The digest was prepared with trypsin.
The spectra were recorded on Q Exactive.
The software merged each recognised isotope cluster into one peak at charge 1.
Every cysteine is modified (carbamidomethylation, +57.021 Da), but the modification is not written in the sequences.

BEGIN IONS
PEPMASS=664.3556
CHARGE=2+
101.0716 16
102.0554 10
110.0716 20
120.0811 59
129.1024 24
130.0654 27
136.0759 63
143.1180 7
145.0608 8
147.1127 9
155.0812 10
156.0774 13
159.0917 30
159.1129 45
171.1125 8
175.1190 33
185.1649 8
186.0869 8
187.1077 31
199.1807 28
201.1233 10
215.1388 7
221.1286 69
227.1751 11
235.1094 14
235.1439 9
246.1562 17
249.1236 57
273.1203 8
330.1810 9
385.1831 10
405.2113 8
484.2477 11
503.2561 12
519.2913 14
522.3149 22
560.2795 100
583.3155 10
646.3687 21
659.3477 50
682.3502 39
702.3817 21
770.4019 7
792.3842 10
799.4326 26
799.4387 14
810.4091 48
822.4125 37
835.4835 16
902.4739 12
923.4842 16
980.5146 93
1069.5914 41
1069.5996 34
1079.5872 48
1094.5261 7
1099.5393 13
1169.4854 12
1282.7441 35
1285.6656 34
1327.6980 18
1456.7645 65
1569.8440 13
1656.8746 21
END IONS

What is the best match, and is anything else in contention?
TFVGLQYTVSGR, probability 0.99

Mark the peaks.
[(101.0716, "imm Q"), (120.0811, "imm F"), (136.0759, "imm Y"), (175.1190, "y1"), (221.1286, "a2"), (249.1236, "b2"), (330.1810, "b3-H2O"), (405.2113, "b4"), (519.2913, "y5"), (682.3502, "y6"), (792.3842, "b7-NH3"), (810.4091, "y7"), (923.4842, "y8"), (980.5146, "y9"), (1079.5872, "y10"), (1327.6980, "precursor")]

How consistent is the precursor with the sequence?
Taking 664.3539 as the calculated m/z, the error equals +2.6 ppm.

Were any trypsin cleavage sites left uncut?
None present.

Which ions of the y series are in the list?
y1, y5, y6, y7, y8, y9 and y10.